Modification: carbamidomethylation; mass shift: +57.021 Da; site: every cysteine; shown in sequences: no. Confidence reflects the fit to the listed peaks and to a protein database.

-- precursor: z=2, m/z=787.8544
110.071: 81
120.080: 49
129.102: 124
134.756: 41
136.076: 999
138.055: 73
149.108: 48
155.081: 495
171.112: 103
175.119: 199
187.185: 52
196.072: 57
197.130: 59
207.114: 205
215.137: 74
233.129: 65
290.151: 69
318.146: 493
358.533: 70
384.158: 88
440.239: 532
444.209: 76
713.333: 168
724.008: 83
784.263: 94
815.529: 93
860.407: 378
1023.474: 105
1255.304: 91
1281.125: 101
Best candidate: AYPGYYFTGDGAHR
Assignment confidence: probable, 90%
Mods: none
Elemental formula: C73H95N19O21
Precursor mass error: -0.5 ppm
Explained intensity: 73%
Backbone bonds with an ion: 5 of 13
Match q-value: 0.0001
Protein match: Acetyl-coenzyme A synthetase 2-like, mitochondrial (Acss1, Q99NB1)
Neutral mass: 1573.694 Da
Fragment ions:
y1 175.12
y4 440.24
y7 713.33
y8 860.41
y9 1023.47
a2 207.11
int. PG 155.08
int. YPG 318.15
int. GYY 384.16
H immonium 110.07
F immonium 120.08
Y immonium 136.08

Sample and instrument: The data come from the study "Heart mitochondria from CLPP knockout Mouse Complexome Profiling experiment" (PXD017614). Sampled organism(s): Mus musculus. Experimental condition: material: heart mitochondria; extract: digitonin, BN-PAGE gel slices. Protease used: trypsin. Data were collected on Q Exactive. The software merged each recognised isotope cluster into one peak at charge 1.